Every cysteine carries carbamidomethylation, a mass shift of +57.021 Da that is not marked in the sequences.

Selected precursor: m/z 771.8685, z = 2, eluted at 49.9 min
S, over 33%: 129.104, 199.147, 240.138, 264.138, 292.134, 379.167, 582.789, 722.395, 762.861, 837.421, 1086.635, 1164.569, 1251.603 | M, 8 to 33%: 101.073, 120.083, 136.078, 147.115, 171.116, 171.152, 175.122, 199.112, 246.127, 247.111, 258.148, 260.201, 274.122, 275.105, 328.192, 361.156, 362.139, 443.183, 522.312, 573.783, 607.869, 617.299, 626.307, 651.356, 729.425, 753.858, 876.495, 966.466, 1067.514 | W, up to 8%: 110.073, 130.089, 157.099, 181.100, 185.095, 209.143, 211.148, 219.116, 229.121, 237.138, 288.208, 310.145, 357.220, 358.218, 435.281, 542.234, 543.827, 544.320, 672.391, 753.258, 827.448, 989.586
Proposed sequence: QYSPTEDAESFLR, 99%
Modifications: none
Chemical formula: C67H99N17O25
Precursor mass error: +14.7 ppm
Intensity explained: 58%
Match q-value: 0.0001
Source protein: ABC transporter ATP-binding protein (ykpA, A0A1D2KY73)
Residues: 408-420
Order taken from the database: Q1-Y2
Peak labels: y10 1164.569, prec-H2O²⁺ 762.861, y11 1251.603, a2 264.138, y10²⁺ 582.789, b2 292.134, y7 837.421, b3 379.167, y6 722.395, y8 966.466, b3-H2O 361.156, b2-H2O 274.122, y9 1067.514, y4 522.312, b2-NH3 275.105, y1 175.122, b3-NH3 362.139, y5 651.356, imm. Y 136.078, internal PT 199.112, internal PT-CO 171.116, y11²⁺ 626.307, internal PTED 443.183, y11-H2O²⁺ 617.299, imm. F 120.083, y10-H2O²⁺ 573.783, a1 101.073, y3 435.281, y2 288.208, internal SP 185.095, internal PT-H2O 181.100, internal SP-CO 157.099

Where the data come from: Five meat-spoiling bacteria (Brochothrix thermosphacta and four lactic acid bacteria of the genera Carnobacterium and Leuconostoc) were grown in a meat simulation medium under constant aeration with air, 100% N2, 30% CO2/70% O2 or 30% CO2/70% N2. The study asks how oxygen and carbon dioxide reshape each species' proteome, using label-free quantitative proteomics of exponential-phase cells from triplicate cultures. The protein sample was treated with trypsin for digestion. Acquired on Q Exactive HF-X with HCD.